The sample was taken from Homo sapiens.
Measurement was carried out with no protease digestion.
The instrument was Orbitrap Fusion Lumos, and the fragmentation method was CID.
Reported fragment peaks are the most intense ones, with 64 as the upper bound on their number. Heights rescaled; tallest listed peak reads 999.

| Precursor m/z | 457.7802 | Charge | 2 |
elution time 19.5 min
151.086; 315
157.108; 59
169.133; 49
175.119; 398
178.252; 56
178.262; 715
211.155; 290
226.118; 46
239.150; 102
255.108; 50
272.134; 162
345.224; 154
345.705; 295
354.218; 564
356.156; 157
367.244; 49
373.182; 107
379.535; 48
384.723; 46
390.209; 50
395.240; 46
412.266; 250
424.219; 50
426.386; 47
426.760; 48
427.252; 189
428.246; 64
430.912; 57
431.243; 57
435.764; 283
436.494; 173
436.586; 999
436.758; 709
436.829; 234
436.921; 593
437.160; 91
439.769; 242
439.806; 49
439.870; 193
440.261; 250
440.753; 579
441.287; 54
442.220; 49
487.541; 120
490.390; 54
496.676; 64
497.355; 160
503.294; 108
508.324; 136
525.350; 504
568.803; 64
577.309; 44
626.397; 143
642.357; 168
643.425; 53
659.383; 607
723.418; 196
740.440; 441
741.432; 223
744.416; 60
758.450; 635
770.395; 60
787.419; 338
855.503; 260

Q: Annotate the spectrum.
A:
175.119: y1+ +R
390.209: y3+ +TN
503.294: y4+ +I
659.383: y6+ +GV
758.450: y7+ +V
412.266: b4+
525.350: b5+ +I
626.397: b6+ +T
740.440: b7+ +N
157.108: y1-H2O+
272.134: y2-NH3+
373.182: y3-NH3+
642.357: y6-NH3+
239.150: b2-NH3+
395.240: b4-NH3+
508.324: b5-NH3+
723.418: b7-NH3+
497.355: a5+

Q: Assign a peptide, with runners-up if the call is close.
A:
1) RVGVITNR (0.99)

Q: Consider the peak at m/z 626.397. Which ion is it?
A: For m/z 626.397, the assignment is b6+: the first 6 residues (RVGVIT), charge 1+.

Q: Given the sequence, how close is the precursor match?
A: Theory gives m/z 457.7802; the error is then +0.1 ppm.

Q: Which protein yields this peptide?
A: Small ribosomal subunit protein eS4, Y isoform 1 (RPS4Y1, P22090), residues 191 to 198 (not unique: other genes encoding it, 1).